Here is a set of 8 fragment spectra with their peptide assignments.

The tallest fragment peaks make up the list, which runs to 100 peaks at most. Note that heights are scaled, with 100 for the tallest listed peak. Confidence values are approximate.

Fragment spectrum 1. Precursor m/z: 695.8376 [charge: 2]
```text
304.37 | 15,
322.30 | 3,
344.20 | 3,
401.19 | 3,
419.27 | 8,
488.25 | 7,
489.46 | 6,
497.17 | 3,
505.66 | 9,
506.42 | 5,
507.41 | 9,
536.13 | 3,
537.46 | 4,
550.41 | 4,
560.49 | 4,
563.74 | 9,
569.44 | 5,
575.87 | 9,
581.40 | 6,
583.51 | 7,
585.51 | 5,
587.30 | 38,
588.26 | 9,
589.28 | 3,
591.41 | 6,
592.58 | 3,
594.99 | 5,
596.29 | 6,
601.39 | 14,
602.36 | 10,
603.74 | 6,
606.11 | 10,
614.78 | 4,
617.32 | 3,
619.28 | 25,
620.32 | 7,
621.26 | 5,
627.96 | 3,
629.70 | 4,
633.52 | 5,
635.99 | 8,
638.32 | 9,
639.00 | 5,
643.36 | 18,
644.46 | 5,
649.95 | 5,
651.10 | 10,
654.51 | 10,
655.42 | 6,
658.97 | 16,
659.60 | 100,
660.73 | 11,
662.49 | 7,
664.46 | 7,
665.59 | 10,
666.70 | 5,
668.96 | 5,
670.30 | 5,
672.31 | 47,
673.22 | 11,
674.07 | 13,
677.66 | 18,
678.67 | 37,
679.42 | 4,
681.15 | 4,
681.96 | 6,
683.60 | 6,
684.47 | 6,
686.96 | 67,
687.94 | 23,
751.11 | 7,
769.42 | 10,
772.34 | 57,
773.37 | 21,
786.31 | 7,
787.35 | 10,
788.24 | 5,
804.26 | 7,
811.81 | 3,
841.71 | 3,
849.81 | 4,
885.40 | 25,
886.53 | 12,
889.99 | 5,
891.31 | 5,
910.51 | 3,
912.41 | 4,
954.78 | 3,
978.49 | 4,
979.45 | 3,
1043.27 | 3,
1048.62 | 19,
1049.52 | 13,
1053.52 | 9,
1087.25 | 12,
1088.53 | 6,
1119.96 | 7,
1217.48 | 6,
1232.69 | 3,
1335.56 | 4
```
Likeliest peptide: SPSAYLANPADER
Chance of being right: 99%
Molecular formula: C59H91N17O22
Explained intensity: 39%
Assigned peaks:
686.96,prec-H2O^2
772.34,y7
672.31,b7-H2O
587.30,y5
885.40,y8
619.28,b6
773.37,y7 13C
1048.62,y9
643.36,y12-H2O^2
1049.52,y9 13C
886.53,y8 13C
673.22,b7-H2O 13C
787.35,b8-NH3
588.26,y5 13C
419.27,y3
786.31,b8-H2O
620.32,b6 13C
488.25,b5-H2O
603.74,y11^2
788.24,b8-NH3 13C
401.19,y3-H2O

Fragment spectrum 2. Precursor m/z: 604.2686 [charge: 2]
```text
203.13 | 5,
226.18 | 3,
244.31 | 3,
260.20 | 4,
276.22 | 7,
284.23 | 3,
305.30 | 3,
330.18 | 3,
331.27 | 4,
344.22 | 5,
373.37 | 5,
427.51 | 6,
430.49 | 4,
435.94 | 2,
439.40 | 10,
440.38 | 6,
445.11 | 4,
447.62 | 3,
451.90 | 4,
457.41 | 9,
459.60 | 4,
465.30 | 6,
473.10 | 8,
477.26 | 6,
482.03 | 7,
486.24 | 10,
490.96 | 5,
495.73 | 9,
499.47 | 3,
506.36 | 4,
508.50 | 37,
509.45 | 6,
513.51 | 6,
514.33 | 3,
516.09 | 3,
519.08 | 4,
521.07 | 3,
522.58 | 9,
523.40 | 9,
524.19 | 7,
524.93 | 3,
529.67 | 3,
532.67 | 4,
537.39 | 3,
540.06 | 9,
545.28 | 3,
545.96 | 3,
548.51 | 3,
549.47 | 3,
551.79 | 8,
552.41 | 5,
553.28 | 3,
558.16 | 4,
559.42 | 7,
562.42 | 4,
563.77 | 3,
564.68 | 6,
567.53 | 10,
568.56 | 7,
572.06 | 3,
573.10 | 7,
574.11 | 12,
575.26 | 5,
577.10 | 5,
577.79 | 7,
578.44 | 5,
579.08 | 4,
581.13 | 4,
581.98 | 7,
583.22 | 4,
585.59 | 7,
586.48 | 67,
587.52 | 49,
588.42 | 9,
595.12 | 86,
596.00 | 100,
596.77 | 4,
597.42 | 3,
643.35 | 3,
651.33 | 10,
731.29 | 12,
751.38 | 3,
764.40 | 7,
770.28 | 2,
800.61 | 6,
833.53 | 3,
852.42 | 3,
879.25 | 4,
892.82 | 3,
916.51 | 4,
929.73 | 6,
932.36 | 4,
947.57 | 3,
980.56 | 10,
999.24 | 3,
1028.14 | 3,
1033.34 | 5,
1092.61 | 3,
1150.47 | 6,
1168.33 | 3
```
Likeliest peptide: SSSNTEYYTR
Chance of being right: 85%
Next best: something else (15%)
Molecular formula: C50H74N14O21
Explained intensity: 20%
Assigned peaks:
595.12,prec-H2O^2
508.50,y8-H2O^2
731.29,y5
439.40,y3
276.22,y2
477.26,b5
932.36,b8
751.38,b7-H2O

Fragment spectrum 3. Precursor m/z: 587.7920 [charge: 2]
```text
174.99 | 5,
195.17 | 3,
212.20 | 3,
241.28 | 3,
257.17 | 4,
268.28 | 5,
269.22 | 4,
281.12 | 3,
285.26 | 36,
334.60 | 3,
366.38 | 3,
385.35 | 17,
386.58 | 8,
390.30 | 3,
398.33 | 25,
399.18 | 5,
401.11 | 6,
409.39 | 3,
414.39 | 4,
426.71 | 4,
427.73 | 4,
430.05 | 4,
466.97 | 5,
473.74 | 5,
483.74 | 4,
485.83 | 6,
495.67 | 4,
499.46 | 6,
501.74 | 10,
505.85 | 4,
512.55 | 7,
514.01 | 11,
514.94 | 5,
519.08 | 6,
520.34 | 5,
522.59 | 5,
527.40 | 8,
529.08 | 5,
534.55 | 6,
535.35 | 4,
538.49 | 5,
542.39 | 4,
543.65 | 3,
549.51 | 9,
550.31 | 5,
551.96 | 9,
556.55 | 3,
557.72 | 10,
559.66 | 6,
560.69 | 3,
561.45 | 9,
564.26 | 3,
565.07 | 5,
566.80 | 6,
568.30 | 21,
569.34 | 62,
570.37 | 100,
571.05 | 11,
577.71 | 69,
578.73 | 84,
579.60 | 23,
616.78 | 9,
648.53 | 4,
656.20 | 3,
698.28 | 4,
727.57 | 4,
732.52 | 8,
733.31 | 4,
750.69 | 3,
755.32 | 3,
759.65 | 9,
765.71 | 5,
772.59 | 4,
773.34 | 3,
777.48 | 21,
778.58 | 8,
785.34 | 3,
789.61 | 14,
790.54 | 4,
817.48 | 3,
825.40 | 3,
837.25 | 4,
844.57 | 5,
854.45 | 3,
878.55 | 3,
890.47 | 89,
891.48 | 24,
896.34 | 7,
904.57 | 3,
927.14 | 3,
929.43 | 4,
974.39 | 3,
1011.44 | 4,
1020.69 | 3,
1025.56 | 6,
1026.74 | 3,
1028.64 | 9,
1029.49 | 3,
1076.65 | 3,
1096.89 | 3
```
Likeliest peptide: FHIEEEGSVK
Chance of being right: 99%
Molecular formula: C52H79N13O18
Explained intensity: 33%
Assigned peaks:
890.47,y8
578.73,prec-H2O^2
285.26,b2
398.33,b3
891.48,y8 13C
777.48,y7
1028.64,b9
527.40,b4
778.58,y7 13C
499.46,a4
399.18,b3 13C
257.17,a2
929.43,b8
390.30,y4
1029.49,b9 13C

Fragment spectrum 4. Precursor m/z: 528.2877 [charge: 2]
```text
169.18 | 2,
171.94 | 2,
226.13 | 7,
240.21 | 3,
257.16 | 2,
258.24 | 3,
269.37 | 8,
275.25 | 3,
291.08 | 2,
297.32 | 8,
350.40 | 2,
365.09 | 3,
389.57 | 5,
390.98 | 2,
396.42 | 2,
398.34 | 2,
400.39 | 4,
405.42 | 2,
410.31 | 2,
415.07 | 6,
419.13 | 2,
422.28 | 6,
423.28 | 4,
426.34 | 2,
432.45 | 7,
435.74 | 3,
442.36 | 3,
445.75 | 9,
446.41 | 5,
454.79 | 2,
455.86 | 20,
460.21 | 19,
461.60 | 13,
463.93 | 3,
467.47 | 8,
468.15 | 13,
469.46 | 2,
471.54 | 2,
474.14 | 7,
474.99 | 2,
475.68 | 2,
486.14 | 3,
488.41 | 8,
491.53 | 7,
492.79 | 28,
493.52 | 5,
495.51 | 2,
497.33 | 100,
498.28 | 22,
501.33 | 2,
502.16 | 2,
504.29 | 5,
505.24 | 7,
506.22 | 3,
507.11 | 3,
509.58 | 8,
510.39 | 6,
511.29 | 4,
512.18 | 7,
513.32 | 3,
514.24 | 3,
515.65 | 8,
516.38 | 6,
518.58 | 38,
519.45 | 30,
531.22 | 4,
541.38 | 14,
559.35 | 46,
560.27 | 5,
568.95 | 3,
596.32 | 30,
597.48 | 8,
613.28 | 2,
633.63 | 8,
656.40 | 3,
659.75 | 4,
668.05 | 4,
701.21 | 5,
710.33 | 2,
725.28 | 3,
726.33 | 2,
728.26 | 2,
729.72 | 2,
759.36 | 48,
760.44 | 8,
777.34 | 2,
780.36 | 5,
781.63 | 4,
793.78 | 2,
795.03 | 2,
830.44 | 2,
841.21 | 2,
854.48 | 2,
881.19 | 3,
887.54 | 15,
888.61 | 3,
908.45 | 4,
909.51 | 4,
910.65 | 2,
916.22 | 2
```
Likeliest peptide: APGAYVPPGAR
Chance of being right: 99%
Molecular formula: C48H74N14O13
Explained intensity: 47%
Assigned peaks:
497.33,y5
759.36,y7
559.35,b6
596.32,y6
492.79,y10^2
498.28,y5 13C
460.21,b5
887.54,y9
541.38,b6-H2O
760.44,y7 13C
597.48,y6 13C
226.13,b3
560.27,b6 13C
400.39,y4
888.61,y9 13C
656.40,b7
830.44,y8

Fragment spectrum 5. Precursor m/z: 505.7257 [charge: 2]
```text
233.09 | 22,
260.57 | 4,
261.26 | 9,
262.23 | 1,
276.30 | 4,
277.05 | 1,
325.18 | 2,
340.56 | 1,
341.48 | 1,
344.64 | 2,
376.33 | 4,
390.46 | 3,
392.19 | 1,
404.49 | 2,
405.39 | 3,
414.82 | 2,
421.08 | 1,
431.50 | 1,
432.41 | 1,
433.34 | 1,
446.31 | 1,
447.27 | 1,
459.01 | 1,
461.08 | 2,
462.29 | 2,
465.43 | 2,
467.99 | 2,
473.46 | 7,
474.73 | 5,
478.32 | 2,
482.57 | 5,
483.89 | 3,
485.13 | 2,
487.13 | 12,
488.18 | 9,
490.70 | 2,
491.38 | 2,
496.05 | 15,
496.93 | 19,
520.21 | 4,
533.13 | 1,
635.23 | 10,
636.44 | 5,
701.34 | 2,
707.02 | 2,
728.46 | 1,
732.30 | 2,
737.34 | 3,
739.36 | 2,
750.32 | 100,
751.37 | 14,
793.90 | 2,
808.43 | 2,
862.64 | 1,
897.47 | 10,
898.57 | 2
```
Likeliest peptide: LFDDDETR
Chance of being right: 99%
Molecular formula: C42H63N11O18
Explained intensity: 66%
Assigned peaks:
750.32,y6
233.09,a2
496.93,prec-H2O^2
751.37,y6 13C
635.23,y5
897.47,y7
261.26,b2
473.46,b4-H2O
520.21,y4
376.33,b3
276.30,y2
405.39,y3
898.57,y7 13C
732.30,y6-H2O
491.38,b4

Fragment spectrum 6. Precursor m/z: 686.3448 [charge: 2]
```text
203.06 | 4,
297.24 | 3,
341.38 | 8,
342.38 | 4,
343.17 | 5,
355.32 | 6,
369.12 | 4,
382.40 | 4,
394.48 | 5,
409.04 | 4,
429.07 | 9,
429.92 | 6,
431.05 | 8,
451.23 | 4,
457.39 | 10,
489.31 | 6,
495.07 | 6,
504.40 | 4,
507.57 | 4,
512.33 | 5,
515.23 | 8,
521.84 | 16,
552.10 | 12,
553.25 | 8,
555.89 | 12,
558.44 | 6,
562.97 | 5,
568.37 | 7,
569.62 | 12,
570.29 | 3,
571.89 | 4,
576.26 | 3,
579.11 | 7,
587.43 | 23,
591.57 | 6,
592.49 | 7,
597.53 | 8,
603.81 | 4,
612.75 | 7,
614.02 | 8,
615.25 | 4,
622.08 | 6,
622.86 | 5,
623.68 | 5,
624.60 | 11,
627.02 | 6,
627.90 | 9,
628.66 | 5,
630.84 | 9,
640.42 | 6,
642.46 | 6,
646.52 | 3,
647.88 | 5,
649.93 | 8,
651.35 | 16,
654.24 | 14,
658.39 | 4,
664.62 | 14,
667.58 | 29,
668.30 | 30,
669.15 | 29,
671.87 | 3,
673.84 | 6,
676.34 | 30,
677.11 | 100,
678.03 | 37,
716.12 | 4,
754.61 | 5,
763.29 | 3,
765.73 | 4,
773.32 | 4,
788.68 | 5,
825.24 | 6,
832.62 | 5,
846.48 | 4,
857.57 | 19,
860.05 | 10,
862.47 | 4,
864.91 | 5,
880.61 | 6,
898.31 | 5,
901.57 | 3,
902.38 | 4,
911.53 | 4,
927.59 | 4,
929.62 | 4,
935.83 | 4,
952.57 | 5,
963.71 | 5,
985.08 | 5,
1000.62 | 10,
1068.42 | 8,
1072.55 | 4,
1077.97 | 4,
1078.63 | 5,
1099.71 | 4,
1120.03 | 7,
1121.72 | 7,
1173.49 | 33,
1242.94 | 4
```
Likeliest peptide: VVTSQGDEVYFK
Chance of being right: 99%
Molecular formula: C62H94N14O21
Explained intensity: 29%
Assigned peaks:
677.11,prec-H2O^2
1173.49,y10
668.30,y5-NH3
587.43,y10^2
857.57,y7
457.39,y3
429.07,y7^2
627.90,y11-H2O^2
515.23,b5
898.31,b9-NH3
1072.55,y9
369.12,b4-H2O

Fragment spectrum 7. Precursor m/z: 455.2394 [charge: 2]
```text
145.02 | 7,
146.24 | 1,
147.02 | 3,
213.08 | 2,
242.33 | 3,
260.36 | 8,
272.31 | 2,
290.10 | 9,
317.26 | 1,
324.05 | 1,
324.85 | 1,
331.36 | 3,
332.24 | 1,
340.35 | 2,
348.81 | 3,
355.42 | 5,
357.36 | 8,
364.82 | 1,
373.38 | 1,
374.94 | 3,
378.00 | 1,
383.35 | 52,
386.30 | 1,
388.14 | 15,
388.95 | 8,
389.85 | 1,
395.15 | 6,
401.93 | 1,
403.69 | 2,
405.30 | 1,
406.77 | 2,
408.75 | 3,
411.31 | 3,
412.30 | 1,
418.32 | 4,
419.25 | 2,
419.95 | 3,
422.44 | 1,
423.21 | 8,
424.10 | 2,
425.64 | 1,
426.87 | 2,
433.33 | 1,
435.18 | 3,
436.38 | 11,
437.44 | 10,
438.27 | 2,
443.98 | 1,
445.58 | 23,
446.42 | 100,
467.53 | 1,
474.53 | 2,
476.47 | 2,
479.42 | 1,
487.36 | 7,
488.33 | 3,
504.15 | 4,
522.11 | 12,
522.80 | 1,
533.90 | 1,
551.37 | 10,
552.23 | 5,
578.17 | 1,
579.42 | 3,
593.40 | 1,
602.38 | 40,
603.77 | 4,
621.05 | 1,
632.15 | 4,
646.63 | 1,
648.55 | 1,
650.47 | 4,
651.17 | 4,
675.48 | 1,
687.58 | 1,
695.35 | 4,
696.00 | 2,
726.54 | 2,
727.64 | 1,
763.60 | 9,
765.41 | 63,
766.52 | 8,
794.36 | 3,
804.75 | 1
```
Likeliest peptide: GSYDVGALK
Chance of being right: 99%
Molecular formula: C40H64N10O14
Explained intensity: 69%
Assigned peaks:
446.42,prec-H2O^2
765.41,y7
383.35,y7^2
602.38,y6
388.14,y4
522.11,b5
551.37,a6
290.10,b3-H2O
763.60,b8
423.21,b4
260.36,y2
766.52,y7 13C
487.36,y5
145.02,b2
395.15,a4
650.47,b7
504.15,b5-H2O
632.15,b7-H2O
579.42,b6
147.02,y1
488.33,y5 13C
331.36,y3
424.10,b4 13C

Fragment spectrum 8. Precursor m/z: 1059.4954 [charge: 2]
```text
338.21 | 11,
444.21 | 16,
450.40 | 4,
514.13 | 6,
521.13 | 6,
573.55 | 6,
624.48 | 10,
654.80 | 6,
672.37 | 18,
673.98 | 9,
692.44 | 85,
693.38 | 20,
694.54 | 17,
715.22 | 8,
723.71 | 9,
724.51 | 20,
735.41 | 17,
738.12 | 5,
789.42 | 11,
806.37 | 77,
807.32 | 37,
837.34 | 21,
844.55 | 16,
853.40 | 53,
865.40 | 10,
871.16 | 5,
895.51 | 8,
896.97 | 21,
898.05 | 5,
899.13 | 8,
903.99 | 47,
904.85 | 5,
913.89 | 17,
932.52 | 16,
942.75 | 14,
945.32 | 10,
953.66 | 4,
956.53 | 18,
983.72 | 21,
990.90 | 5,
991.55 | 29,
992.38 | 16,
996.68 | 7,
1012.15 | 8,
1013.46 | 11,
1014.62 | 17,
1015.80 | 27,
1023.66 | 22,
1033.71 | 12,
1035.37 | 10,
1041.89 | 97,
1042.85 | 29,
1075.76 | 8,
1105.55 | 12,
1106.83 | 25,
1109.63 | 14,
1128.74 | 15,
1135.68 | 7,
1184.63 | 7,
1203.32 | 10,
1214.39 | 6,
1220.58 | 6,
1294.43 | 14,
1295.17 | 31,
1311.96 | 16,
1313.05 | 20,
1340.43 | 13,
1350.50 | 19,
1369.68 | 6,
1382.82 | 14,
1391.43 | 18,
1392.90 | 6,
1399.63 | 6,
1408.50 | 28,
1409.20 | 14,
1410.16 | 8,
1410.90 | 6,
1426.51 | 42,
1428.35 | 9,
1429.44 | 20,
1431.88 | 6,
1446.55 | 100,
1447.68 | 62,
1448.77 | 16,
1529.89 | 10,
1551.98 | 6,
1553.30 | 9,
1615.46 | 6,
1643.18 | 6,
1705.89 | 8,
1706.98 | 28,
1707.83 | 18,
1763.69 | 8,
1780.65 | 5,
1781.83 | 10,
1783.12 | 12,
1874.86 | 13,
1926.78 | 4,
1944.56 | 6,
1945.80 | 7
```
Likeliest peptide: VLVTGSDPEDNGQNPQEYR
Chance of being right: 99%
Molecular formula: C88H136N26O35
Explained intensity: 40%
Assigned peaks:
1446.55,y12
692.44,y5
806.37,y6
1447.68,y12 13C
853.40,y15^2
903.99,y16^2
1426.51,b14
807.32,y6 13C
991.55,y8
693.38,y5 13C
672.37,b7
992.38,y8 13C
1109.63,b11-H2O
1105.55,y9
338.21,y2
789.42,y6-NH3
1013.46,b10
1763.69,b17-NH3
1705.89,y15
1184.63,b12
1220.58,y10
1780.65,b17
1926.78,b18-NH3
953.66,y17^2

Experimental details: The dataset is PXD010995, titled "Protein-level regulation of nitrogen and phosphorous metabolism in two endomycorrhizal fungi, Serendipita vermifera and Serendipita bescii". Sampled organism(s): Serendipita vermifera MAFF 305830. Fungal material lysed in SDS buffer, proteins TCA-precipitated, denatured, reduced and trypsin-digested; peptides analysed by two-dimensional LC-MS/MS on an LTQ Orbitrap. The protease here was trypsin. MS2 resolution: low (0.5 m/z tolerance).